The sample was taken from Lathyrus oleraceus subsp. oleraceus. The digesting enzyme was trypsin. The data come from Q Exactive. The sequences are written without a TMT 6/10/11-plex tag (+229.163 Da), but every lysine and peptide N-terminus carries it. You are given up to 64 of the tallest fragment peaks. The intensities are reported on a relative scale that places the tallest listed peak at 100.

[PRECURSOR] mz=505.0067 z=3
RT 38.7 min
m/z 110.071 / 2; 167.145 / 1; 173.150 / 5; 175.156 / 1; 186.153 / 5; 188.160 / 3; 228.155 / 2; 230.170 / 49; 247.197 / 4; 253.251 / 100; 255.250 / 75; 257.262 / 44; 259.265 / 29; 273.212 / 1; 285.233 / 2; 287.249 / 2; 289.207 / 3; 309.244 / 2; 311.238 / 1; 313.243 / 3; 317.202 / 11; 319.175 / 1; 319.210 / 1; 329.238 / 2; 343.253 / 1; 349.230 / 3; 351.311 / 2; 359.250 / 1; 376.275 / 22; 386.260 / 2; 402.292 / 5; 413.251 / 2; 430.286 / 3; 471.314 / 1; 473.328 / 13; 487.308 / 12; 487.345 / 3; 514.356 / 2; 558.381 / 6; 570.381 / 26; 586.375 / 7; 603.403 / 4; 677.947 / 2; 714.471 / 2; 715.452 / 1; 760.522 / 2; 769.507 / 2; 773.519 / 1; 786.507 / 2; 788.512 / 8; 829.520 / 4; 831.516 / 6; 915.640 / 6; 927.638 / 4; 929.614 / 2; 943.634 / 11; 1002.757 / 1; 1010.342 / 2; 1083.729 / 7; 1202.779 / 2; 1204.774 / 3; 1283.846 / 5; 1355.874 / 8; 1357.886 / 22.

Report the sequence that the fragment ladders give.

The precursor m/z of 505.0067 at charge 3+ translates to a neutral mass of 1511.998 Da.

In the y series, reading runs from the C-terminus and begins at water plus a proton (19.018):
y1 376.275: +357.257 = K(+229.16)
y2 473.328: +97.053 = P
y3 570.381: +97.053 = P
y4 927.638: +357.257 = K(+229.16)
y 1083.729: +156.091 = a mass that would fit R, or G + V
Step from the last y ion to MH+: 429.28 = a mass that would fit L/I + S, or T + V, after taking off the terminal +229.16

For the b series, read from the N-terminus and start from a proton (1.007):
b1 317.202: +316.195 = S with the terminal +229.16
b2 430.286: +113.084 = L/I
b3 487.308: +57.022 = G
b4 586.375: +99.067 = V
b5 943.634: +357.259 = K(+229.16)
The whole peptide (MH+ - H2O) lies 551.36 above the last b ion, matching a gap, left open

The sequence assigned to this spectrum is SIGVKPPK, and its computed mass is 1512.001 Da. The ladders do not distinguish L from I.

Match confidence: near certain
Fragment matches: whole tag at 230.170; a1 at 289.207; b1 at 317.202; y1-NH3 at 359.250; y1 at 376.275; a2 at 402.292; b2 at 430.286; y2 at 473.328; b3 at 487.308; int. GVK at 514.356; a4 at 558.381; y3 at 570.381; b4 at 586.375; a5 at 915.640; y4 at 927.638; b5 at 943.634; y6 at 1083.729